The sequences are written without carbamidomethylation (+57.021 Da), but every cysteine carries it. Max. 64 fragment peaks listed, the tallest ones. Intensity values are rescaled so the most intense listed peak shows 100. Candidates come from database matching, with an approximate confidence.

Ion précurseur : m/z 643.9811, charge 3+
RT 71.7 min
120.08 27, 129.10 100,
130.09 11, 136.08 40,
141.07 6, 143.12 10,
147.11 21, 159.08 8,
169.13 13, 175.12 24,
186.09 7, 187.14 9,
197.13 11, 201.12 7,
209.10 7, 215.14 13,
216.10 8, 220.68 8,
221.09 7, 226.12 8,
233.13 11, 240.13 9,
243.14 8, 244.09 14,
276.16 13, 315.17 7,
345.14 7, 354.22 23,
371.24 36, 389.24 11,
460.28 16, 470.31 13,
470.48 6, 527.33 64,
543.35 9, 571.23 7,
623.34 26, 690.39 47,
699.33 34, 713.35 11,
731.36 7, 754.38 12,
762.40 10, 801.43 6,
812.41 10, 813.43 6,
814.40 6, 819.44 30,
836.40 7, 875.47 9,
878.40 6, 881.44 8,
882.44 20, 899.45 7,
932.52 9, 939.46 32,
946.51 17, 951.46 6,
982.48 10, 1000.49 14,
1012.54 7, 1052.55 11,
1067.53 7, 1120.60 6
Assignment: VKTEDGTM(ox)LGGAMYALEK
P(correct): 0.99
PTMs: oxidation on M8 | Chemical formula: C82H136N20O29S2 | Intensity explained: 35% | Backbone bonds with an ion: 10 of 17 | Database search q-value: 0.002 | Observed mass: 1928.921 Da
Peak labels:
| m/z | ion |
|---|---|
| 129.10 | y1-18 |
| 130.09 | y1-17 |
| 136.08 | imm Y |
| 147.11 | y1 |
| 186.09 | internal GGA |
| 276.16 | y2 |
| 389.24 | y3 |
| 460.28 | y4 |
| 623.34 | y5 |
| 713.35 | b7-18 |
| 731.36 | b7 |
| 754.38 | y6 |
| 878.40 | b8 |
| 882.44 | y8 |
| 939.46 | y9 |
| 1052.55 | y10 |

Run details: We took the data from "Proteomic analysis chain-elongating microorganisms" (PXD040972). Conditions of this sample: organism: Clostridium kluyveri-dominated enrichment culture; material: cell pellet; medium: mineral medium. Protease used: trypsin. Which instrument and fragmentation? Q Exactive and HCD.